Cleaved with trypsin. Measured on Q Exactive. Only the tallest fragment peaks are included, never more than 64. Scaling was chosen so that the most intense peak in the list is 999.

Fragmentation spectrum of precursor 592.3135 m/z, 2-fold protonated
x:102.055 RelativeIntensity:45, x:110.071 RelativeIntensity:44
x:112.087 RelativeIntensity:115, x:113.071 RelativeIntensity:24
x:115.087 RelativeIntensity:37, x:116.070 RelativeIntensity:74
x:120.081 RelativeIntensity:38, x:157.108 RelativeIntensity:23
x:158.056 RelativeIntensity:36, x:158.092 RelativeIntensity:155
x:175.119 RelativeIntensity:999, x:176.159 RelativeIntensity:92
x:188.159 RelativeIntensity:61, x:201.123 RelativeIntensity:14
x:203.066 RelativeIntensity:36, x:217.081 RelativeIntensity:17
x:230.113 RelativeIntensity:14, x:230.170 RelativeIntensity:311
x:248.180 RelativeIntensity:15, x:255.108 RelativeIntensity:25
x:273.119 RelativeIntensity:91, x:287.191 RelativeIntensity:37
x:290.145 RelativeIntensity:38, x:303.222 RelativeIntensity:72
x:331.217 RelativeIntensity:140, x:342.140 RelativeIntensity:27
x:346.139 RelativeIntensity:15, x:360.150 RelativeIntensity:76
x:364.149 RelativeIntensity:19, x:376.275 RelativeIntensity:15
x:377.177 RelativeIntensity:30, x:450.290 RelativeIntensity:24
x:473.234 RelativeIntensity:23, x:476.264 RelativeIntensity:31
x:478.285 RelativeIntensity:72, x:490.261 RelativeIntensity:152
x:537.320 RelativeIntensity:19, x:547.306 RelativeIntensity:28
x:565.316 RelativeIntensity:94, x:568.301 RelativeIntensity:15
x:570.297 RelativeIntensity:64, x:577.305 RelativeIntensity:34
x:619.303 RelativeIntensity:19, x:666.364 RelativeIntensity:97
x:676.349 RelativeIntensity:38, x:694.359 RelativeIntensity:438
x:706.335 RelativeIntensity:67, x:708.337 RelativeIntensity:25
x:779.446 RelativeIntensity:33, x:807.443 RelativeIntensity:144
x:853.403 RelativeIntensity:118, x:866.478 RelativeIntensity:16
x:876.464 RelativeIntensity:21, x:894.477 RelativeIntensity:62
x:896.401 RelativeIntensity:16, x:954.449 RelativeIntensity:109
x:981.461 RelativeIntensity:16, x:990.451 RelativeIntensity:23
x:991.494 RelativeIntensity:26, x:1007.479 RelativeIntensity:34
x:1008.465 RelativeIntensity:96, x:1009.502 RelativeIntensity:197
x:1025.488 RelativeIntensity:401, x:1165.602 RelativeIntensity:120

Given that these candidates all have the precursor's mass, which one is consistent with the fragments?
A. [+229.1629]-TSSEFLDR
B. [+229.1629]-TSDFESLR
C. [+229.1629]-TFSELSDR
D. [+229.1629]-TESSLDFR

C

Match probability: 99%
Annotation:
* 175.119 = y1
* 290.145 = y2
* 377.177 = y3
* 490.261 = y4
* 619.303 = y5
* 706.335 = y6
* 853.403 = y7
* 331.217 = b1
* 478.285 = b2
* 565.316 = b3
* 694.359 = b4
* 807.443 = b5
* 894.477 = b6
* 1009.502 = b7
* 157.108 = y1-H2O
* 158.092 = y1-NH3
* 273.119 = y2-NH3
* 360.150 = y3-NH3
* 473.234 = y4-NH3
* 547.306 = b3-H2O
* 676.349 = b4-H2O
* 876.464 = b6-H2O
* 991.494 = b7-H2O
* 303.222 = a1
* 450.290 = a2
* 537.320 = a3
* 666.364 = a4
* 779.446 = a5
* 866.478 = a6
* 201.123 = int. LS
* 203.066 = int. SD
* 217.081 = int. SE
* 346.139 = int. FSE-H2O
* 364.149 = int. FSE
* 102.055 = Imm-E
* 112.087 = Imm-R-NH3
* 120.081 = Imm-F
* 230.170 = cleaved tag